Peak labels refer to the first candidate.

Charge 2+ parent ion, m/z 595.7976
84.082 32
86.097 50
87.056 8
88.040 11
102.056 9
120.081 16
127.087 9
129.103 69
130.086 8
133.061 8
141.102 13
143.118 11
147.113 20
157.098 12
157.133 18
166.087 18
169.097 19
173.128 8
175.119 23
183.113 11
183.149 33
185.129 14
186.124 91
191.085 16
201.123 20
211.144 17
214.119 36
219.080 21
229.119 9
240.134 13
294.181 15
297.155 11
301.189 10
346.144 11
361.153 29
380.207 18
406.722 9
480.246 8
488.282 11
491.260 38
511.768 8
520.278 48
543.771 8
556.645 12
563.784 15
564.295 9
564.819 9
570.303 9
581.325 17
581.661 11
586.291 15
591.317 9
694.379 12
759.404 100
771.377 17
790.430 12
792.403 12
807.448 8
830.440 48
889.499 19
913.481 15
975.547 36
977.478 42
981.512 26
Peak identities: 759.404 = y7 | 186.124 = a2 | 129.103 = y1-H2O | 520.278 = y4 | 830.440 = y8 | 977.478 = y9 | 214.119 = b2 | 84.082 = Imm-K-NH3 | 361.153 = b3 | 147.113 = y1 | 380.207 = y7^2+ | 120.081 = Imm-F | 913.481 = y9-CH4SO | 240.134 = int. APA | 297.155 = b3-CH4SO | 102.056 = Imm-E | 406.722 = y8-H2O^2+ | 591.317 = y5 | 87.056 = a1 | 130.086 = y1-NH3
First choice: NVM[Oxidation]APAAPFEK (98%)
Molecular formula: C53H83N13O16S | Explained intensity: 48% | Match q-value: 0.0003 | Stretches of unproven order: N1-V2, P5-A6, P8-E10

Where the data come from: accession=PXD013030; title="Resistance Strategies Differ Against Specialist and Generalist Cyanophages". Sample details: organism: Synechococcus; treatment: cyanophage infection. Digested with trypsin. The peptide ions were fragmented by HCD; the mass spectrometer was Q Exactive.